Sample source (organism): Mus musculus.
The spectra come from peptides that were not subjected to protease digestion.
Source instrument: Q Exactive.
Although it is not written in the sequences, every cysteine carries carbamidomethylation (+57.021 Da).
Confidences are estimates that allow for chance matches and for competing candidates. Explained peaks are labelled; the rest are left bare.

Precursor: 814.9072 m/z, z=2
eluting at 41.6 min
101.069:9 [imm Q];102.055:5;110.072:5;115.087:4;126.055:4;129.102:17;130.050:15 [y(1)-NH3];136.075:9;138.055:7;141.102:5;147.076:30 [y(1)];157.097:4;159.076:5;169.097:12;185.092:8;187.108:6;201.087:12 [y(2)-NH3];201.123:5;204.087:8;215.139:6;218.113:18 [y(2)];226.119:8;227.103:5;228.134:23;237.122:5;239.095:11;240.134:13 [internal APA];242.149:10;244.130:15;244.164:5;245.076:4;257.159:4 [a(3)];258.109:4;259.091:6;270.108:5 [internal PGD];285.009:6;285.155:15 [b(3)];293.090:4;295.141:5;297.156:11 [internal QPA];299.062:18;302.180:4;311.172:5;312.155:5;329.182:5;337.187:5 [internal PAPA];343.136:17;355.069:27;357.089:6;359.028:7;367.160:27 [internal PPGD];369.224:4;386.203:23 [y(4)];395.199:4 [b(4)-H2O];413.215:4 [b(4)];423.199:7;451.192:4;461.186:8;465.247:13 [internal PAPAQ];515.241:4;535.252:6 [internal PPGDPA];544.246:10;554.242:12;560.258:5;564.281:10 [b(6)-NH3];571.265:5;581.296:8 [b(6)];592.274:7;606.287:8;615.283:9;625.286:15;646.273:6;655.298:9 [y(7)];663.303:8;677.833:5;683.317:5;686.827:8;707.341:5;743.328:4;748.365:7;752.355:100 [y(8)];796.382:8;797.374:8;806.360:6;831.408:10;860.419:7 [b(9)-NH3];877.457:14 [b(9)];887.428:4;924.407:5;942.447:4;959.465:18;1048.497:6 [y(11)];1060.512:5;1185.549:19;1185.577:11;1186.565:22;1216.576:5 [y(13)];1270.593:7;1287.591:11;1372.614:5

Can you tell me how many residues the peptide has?
Number of residues: 17.

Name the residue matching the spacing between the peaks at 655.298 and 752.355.
A residue mass of 97.053, that of proline (P), matches the observed gap of 97.057.

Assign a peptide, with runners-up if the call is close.
GNLQPAPAQPPGDPAAQ (high)

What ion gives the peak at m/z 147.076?
It is y(1) at m/z 147.076: the last residue (Q), charge 1+.